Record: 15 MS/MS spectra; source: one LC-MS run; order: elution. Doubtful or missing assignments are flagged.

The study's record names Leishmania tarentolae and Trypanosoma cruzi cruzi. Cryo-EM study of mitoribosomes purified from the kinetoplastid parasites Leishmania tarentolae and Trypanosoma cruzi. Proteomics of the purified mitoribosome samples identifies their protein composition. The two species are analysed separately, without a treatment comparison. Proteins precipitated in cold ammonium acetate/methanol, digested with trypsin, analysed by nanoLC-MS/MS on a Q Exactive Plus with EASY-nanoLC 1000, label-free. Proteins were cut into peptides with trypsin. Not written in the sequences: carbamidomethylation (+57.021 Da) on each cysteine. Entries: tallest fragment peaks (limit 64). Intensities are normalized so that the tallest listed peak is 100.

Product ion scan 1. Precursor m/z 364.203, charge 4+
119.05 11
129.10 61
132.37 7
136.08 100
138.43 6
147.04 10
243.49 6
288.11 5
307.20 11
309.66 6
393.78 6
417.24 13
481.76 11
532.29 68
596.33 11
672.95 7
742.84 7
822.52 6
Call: YVKTEGYGKRPR [90%]
Interpreted peaks: 136.08 imm. Y | 307.20 y5++ | 417.24 y7++ | 481.76 y8++ | 532.29 y9++ | 596.33 y10++

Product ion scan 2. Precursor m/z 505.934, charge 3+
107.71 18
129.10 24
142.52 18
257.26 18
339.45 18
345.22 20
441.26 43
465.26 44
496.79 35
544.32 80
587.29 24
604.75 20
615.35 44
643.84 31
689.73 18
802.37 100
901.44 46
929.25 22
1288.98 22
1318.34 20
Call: ATREESAGVAGAAVAR [90%]
Interpreted peaks: 345.22 y3 | 465.26 y11++ | 544.32 y6 | 615.35 y7 | 802.37 b8 | 901.44 b9

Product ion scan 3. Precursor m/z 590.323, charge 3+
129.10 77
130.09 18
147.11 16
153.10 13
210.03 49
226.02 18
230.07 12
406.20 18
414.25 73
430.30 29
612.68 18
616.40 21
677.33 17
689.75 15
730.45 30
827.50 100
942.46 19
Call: KIDKNDNNPNSVLAVK [90%]
Interpreted peaks: 129.10 y1-H2O | 130.09 y1-NH3 | 147.11 y1 | 406.20 b7-NH3++ | 414.25 y8++ | 430.30 y4 | 616.40 y6 | 730.45 y7 | 827.50 y8 | 942.46 b8

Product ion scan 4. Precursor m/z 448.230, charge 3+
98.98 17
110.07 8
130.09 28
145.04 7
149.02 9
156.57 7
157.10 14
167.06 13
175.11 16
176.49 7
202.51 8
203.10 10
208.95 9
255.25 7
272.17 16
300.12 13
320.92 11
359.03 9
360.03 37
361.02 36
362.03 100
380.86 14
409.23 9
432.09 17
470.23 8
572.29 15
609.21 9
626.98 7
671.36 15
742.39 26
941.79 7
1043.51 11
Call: TTPSDVAVYHPR [99%]
Interpreted peaks: 110.07 imm. H | 175.11 a2 | 203.10 b2 | 272.17 y2 | 300.12 int(PSD) | 380.86 y10+++ | 409.23 y3 | 470.23 int(PSDVA) | 572.29 y4 | 671.36 y5 | 742.39 y6 | 1043.51 y9

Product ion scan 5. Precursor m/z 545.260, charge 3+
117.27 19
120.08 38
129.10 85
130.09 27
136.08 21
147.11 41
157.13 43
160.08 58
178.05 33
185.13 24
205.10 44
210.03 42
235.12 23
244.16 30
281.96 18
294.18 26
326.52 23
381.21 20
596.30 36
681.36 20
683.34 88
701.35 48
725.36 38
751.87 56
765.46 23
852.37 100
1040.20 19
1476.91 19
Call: MTYREGNVSTNSFK [99%]
Interpreted peaks: 120.08 imm. F | 129.10 y1-H2O | 130.09 y1-NH3 | 136.08 imm. Y | 147.11 y1 | 205.10 a2 | 294.18 y2 | 381.21 y3 | 596.30 y5 | 683.34 y6 | 701.35 y12++ | 751.87 y13++ | 852.37 b7

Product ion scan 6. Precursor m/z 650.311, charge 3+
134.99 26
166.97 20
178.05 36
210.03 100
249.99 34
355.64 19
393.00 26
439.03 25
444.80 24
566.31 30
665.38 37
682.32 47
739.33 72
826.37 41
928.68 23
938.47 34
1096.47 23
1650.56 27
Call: LMLHAVSEGANSGSEQYR [90%]
Interpreted peaks: 566.31 b5 | 665.38 b6 | 682.32 y5 | 739.33 y6 | 826.37 y7 | 938.47 b9

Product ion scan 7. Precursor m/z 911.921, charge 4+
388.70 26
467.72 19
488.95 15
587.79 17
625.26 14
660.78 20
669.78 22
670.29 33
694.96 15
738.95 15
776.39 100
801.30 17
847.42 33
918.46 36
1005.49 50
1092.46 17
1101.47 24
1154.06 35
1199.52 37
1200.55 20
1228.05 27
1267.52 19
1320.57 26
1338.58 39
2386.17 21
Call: KGHPSPSGADMDSAPPSSHAEGTPVGGQSAAPLDFER [90%]
Interpreted peaks: 388.70 y6++ | 467.72 b10++ | 625.26 b13-H2O++ | 660.78 b14-H2O++ | 669.78 b14++ | 776.39 y6 | 847.42 y7 | 918.46 y8 | 1005.49 y9 | 1092.46 b23-H2O++ | 1101.47 b23++ | 1154.06 y23++ | 1199.52 b25++ | 1228.05 b26++ | 1267.52 b13 | 1320.57 b28++ | 1338.58 b14

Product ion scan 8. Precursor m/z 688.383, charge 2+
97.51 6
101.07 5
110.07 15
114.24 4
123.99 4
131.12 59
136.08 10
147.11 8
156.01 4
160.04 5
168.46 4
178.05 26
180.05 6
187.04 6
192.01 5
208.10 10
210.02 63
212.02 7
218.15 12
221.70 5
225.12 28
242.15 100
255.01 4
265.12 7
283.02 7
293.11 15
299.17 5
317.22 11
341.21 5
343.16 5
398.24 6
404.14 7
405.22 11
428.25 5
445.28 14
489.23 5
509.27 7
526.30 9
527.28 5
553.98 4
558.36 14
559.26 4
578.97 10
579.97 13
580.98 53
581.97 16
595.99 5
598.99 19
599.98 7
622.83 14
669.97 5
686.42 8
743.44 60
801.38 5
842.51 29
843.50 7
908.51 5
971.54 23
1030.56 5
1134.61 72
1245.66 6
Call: LQYEVGQLQVAK [99%]
Interpreted peaks: 101.07 imm. Q | 136.08 imm. Y | 147.11 y1 | 218.15 y2 | 225.12 b2-NH3 | 242.15 b2 | 265.12 int(YE-CO) | 293.11 int(YE) | 299.17 int(GQL) | 317.22 y3 | 341.21 int(LQV) | 398.24 int(VGQL) | 405.22 b3 | 428.25 y4-NH3 | 445.28 y4 | 558.36 y5 | 622.83 y11-H2O++ | 686.42 y6 | 743.44 y7 | 801.38 b7-NH3 | 842.51 y8 | 971.54 y9 | 1134.61 y10 | 1245.66 y11-NH3

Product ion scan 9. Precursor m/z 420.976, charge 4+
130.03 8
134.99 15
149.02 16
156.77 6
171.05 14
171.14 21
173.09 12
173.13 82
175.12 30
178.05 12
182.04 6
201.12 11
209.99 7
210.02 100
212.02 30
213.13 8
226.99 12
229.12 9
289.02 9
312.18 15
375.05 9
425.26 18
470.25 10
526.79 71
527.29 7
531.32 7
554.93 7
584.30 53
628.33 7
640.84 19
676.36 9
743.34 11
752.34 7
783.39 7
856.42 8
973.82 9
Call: TVEALDLRWGDIHR [99%]
Interpreted peaks: 173.13 a2 | 175.12 y1 | 201.12 b2 | 213.13 y3++ | 229.12 int(VE) | 312.18 y2 | 425.26 y3 | 470.25 y7++ | 526.79 y8++ | 527.29 y13+++ | 584.30 y9++ | 640.84 y10++ | 676.36 y11++ | 783.39 y6

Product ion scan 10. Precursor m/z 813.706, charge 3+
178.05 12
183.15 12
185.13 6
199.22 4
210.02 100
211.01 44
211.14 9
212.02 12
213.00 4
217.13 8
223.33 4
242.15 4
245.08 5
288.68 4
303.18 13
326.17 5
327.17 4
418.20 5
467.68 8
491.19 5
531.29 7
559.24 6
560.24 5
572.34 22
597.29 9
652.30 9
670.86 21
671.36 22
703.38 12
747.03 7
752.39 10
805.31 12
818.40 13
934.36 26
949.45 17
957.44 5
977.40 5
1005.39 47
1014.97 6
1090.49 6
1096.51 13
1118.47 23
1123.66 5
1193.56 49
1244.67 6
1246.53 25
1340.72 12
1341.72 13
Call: ARSEDMDEALQPFMDMPQSLK [99%]
Interpreted peaks: 185.13 int(AL) | 242.15 int(LQ) | 245.08 int(ED) | 467.68 b8++ | 491.19 int(PFMD) | 559.24 b5 | 572.34 y5 | 597.29 y10++ | 652.30 y11-H2O++ | 703.38 y6 | 805.31 b7 | 818.40 y7 | 934.36 b8 | 949.45 y8 | 977.40 a9 | 1005.39 b9 | 1096.51 y9 | 1118.47 b10 | 1193.56 y10 | 1246.53 b11

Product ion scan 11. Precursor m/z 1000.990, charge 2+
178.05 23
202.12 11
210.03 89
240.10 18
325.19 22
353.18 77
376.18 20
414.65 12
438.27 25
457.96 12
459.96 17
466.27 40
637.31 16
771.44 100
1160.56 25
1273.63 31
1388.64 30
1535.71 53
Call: (pyro)-QQLIFDLCNDPELREK [90%]
Interpreted peaks: 240.10 b2 | 325.19 a3 | 353.18 b3 | 376.18 int(IFD) | 438.27 a4 | 466.27 b4 | 637.31 y10++ | 771.44 y6 | 1388.64 y11 | 1535.71 y12

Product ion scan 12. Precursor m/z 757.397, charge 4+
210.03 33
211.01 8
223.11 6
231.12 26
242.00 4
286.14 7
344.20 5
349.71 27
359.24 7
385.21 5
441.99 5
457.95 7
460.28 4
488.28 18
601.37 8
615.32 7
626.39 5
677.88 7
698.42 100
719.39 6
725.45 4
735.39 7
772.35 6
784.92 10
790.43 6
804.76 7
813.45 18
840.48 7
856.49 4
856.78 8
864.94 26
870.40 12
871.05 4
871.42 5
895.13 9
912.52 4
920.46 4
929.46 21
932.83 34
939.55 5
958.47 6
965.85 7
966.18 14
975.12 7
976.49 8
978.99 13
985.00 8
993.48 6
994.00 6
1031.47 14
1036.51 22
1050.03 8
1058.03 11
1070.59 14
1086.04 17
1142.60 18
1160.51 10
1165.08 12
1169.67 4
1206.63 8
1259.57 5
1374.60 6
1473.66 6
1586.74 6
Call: MVLDGVKLVDVECVDRASQVDPLEALR [99%]
Interpreted peaks: 231.12 b2 | 286.14 int(LDG) | 344.20 b3 | 349.71 y6++ | 359.24 y3 | 385.21 int(VLDG) | 488.28 y4 | 601.37 y5 | 615.32 b6 | 677.88 y12++ | 698.42 y6 | 735.39 y13++ | 784.92 y14++ | 804.76 y21+++ | 813.45 y7 | 856.49 b8 | 856.78 y23+++ | 864.94 y15++ | 895.13 y24+++ | 912.52 y8 | 920.46 y16-H2O++ | 929.46 y16++ | 932.83 y25+++ | 965.85 y26+++ | 978.99 y17++ | 985.00 b18-H2O++ | 994.00 b18++ | 1036.51 y18++ | 1058.03 b19++ | 1070.59 b10 | 1086.04 y19++ | 1142.60 y20++ | 1165.08 b21++ | 1169.67 b11 | 1206.63 y21++
Likely co-fragmented peptide: SYEFHEPLRTQNAEDMKAFQADVVDAASTALAEK, charge 5, m/z 757.37; its peaks: 460.28 y4 | 719.39 y7 | 790.43 y8 | 976.49 y10

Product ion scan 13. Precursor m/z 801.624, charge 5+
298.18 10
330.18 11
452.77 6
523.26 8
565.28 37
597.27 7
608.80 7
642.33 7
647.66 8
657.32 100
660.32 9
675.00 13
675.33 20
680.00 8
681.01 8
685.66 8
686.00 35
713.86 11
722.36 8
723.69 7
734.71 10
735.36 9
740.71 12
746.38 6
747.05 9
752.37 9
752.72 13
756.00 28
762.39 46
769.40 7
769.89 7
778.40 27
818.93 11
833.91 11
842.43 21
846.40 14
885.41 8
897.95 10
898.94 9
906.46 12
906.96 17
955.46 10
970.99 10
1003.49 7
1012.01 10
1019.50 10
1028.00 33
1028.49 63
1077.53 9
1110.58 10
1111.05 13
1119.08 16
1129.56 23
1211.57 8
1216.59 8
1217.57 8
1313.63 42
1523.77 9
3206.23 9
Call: QAKPAEYIAFHDALQQQTLTLIPLPSPSVWHYGGAR [90%]
Interpreted peaks: 298.18 int(LPS) | 523.26 y5 | 565.28 y10++ | 608.80 y11++ | 657.32 y12++ | 660.32 y6 | 681.01 b18+++ | 713.86 y13++ | 752.37 b20+++ | 762.39 y14++ | 769.40 b14-H2O++ | 769.89 b14-NH3++ | 778.40 b14++ | 818.93 y15++ | 833.91 b15-NH3++ | 842.43 b15++ | 846.40 y7 | 897.95 b16-NH3++ | 906.46 b16++ | 906.96 b16++ isotope | 1012.01 b18-H2O++ | 1077.53 b19++ | 1119.08 b20-H2O++ | 1129.56 y10 | 1216.59 y11 | 1313.63 y12 | 1523.77 y14

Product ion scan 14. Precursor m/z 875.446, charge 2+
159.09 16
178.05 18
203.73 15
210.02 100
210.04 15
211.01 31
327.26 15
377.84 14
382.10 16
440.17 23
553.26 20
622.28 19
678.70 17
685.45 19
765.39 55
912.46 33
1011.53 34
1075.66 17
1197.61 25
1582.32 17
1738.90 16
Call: (pyro)-QDVNLSVVFPGTYATR [90%]
Interpreted peaks: 210.04 b2-NH3 | 440.17 b4 | 553.26 b5 | 622.28 b6-H2O | 765.39 y7 | 912.46 y8 | 1011.53 y9 | 1197.61 y11

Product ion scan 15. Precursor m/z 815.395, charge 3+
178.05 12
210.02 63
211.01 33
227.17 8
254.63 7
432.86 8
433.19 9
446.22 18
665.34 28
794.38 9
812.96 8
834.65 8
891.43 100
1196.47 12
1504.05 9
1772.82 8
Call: LLPGMFYMLDGDSIPEGFTANR [60%]
Interpreted peaks: 227.17 b2 | 433.19 int(PGMF) | 446.22 y8++ | 665.34 y6 | 794.38 y7 | 891.43 y8